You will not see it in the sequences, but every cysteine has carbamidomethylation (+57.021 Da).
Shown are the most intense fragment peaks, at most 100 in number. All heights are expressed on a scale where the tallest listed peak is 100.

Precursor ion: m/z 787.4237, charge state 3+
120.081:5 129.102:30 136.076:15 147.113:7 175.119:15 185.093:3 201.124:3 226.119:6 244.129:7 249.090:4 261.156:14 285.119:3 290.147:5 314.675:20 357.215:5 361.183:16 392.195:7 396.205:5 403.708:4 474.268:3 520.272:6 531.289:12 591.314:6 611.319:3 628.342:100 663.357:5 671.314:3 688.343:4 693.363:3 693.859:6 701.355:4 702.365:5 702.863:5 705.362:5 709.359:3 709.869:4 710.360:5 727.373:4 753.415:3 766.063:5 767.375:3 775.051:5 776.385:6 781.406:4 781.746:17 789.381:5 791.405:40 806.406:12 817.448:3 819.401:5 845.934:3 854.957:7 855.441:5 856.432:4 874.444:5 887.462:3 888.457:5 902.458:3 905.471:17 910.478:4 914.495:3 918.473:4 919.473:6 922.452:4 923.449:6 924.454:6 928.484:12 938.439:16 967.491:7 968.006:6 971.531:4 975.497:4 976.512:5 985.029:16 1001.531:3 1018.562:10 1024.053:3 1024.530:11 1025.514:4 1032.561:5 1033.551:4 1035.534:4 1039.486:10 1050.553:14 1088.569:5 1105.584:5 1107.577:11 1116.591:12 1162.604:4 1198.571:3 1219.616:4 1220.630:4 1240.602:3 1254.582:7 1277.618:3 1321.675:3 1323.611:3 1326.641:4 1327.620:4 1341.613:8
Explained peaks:
immonium F 120.081
y1-H2O 129.102
y1 147.113
y2-NH3 244.129
y2 261.156
y6-H2O^2 361.183
y3 392.195
b12^2 663.357
b7-H2O 709.359
b7-NH3 710.360
b7 727.373
prec-H2O^3 781.406
prec-NH3^3 781.746
y14^2 817.448
b16-H2O^2 845.934
b16^2 854.957
b8 856.432
y16^2 910.478
b17-H2O^2 919.473
b17^2 928.484
y17^2 967.491
b18-NH3^2 976.512
b18^2 985.029
y18^2 1024.053
y9 1035.534
b10-NH3 1039.486
b19^2 1050.553
b20^2 1107.577
y20^2 1116.591
ID: KGQLNADEISLRPAQSFLMNK (prob. 0.90)
Mods: none | Matched intensity: 32% | Backbone bonds with an ion: 12 of 20 | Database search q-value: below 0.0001 | Protein: Eukaryotic translation initiation factor 4 gamma 2 (Eif4g2, Q62448) | Residues: 463-483 | Taxon: Mus musculus | Order taken from the database: G2-Q3, A6-D7, I9-R12, P13-S16
Apparently also in the isolation window: KDLYANNVLSGGTTMYPGIADR (3+), giving y1 175.119, y2 290.147, b3 357.215, y4 474.268, y5 531.289, b5 591.314, y6 628.342, b6 705.362, y7 791.405, b7 819.401, b8 918.473, y8 922.452

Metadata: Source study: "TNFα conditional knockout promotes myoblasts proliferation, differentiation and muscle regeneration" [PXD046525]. The material is from Mus musculus. Protease used: trypsin. The mass spectrometer used was Orbitrap Exploris 480, with HCD as the fragmentation method.